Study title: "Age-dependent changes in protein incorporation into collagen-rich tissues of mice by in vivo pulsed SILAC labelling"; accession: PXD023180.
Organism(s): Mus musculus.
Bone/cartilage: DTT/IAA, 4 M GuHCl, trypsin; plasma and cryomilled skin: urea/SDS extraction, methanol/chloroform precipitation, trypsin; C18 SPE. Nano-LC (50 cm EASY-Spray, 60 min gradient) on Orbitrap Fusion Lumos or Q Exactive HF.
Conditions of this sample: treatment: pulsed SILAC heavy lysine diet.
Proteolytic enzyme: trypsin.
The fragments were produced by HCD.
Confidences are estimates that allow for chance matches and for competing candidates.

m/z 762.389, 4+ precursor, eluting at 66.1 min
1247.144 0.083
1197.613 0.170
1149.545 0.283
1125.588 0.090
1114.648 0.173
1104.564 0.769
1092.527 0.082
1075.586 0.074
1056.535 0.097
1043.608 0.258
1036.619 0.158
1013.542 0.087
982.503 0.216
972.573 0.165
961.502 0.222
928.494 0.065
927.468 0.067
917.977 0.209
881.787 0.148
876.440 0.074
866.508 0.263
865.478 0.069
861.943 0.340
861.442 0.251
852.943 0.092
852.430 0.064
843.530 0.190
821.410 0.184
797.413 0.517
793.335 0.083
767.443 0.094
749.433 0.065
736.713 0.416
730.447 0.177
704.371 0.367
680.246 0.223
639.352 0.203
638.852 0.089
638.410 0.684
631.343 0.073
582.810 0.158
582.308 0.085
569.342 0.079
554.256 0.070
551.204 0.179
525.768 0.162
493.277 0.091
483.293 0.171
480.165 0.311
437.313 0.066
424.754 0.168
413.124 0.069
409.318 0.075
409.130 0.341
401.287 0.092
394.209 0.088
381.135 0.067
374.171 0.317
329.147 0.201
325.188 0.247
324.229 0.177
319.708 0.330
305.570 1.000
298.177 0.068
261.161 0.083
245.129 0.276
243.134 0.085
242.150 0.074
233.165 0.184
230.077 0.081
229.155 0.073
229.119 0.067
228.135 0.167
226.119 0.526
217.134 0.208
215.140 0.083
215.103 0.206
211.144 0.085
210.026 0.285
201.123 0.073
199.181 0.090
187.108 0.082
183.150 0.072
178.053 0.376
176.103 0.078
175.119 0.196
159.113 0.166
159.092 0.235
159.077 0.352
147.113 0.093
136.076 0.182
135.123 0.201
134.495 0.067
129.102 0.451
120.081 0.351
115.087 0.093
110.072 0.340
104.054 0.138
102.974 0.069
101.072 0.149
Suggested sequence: VDNPQVSVPFELQWMLIHC[Carbamidomethyl]DPLRPR
Match probability: 0.99
Not ruled out: none in contention
Mods: carbamidomethylation on C19
Molecular formula: C137H212N38O37S2
Theoretical neutral mass: 3045.5317 Da
Explained intensity: 40%
Bonds covered: 15 of 24
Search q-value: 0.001
Source protein: Collagen alpha-1(IX) chain (Col9a1, Q05722)
Taxon: Mus musculus
Cleavage: one end was not made by the enzyme
Residues whose order the peaks leave open: V1-D2, P4-Q5, S7-V8, P9-F10, H18-D20, P21-P24
Marked peaks:
1104.564 → y17++
638.410 → y5
797.413 → y12++
736.713 → y17+++
704.371 → y11++
120.081 → F immonium
110.072 → H immonium
861.943 → y13++ isotope
319.708 → y5++
374.171 → internal PFE
861.442 → y13++
325.188 → internal PQV
159.092 → W immonium
982.503 → y15++
917.977 → y14++
215.103 → b2
329.147 → b3
175.119 → y1
821.410 → b8-H2O
1197.613 → y19++
525.768 → y8++
101.072 → Q immonium
104.054 → M immonium
638.852 → y10++
582.308 → y9++
1247.144 → y20++
187.108 → a2
554.256 → b5
413.124 → internal HC[Carbamidomethyl]D
852.430 → y13-H2O++